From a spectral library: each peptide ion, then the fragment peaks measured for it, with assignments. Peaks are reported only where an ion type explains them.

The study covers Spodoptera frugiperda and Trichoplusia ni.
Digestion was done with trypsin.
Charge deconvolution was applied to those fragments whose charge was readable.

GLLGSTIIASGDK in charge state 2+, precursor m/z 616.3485
129.102   29 = y1-H2O
130.086   10 = y1-NH3
143.118   100 = a2
147.113   22 = y1
171.113   63 = b2
244.129   16 = y2-H2O
284.197   10 = b3
319.161   16 = y3
359.192   13 = internal-LGST
406.193   44 = y4
477.230   54 = y5
590.314   48 = y6
703.398   24 = y7
804.446   20 = y8
891.478   20 = y9
930.493   14 = y10-H2O
948.499   69 = y10
1061.584   16 = y11
P(correct): 99%

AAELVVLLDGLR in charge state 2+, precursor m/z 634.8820
115.087   31 = a2
143.082   69 = b2
158.092   5 = y1-NH3
175.119   34 = y1
185.165   7 = internal-LV-CO
201.087   10 = internal-AE
213.160   9 = internal-LV
215.139   10 = internal-EL-CO
243.134   15 = internal-EL
272.124   72 = b3
312.228   5 = internal-LVV
314.171   10 = internal-AEL
324.192   6 = internal-ELV-H2O
342.202   7 = internal-ELV
345.224   81 = y3
357.212   10 = a4
385.207   29 = b4
456.283   6 = a5
460.251   18 = y4
484.275   13 = b5
573.335   27 = y5
686.420   48 = y6
785.487   100 = y7
884.556   61 = y8
997.638   20 = y9
1126.681   5 = y10
P(correct): 99%

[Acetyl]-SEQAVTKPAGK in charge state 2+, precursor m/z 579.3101
129.102   37 = y1-H2O
130.050   29 = b1
204.134   19 = y2
241.081   41 = b2-H2O
259.091   10 = b2
354.213   14 = y4-H2O
369.140   9 = b3-H2O
372.224   100 = y4
387.151   25 = b3
458.188   24 = b4
500.319   13 = y5
601.366   30 = y6
700.434   25 = y7
771.472   28 = y8
882.507   18 = y9-NH3
P(correct): 99%

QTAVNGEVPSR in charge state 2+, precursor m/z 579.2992
175.119   25 = y1
185.092   24 = internal-PS
202.119   14 = a2
212.103   36 = b2-H2O
213.087   10 = b2-NH3
230.113   27 = b2
283.140   24 = b3-H2O
301.114   10 = internal-NGE
301.151   12 = b3
342.177   37 = y3-NH3
359.203   61 = y3
382.210   8 = b4-H2O
458.272   48 = y4
554.251   7 = b6-NH3
587.315   8 = y5
644.336   49 = y6
682.312   7 = b7-H2O
741.353   25 = y7-NH3
758.378   100 = y7
857.447   39 = y8
928.484   61 = y9
1029.532   11 = y10
P(correct): 99%

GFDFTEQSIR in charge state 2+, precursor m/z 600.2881
120.081   96 = Imm-F
158.093   7 = y1-NH3
175.119   34 = y1
177.102   100 = a2
201.123   8 = internal-SI
205.097   33 = b2
235.108   17 = internal-FD-CO
263.102   13 = internal-FD
288.203   7 = y2
320.124   26 = b3
375.235   12 = y3
503.295   22 = y4
632.337   27 = y5
733.384   51 = y6
880.452   35 = y7
995.480   40 = y8
P(correct): 99%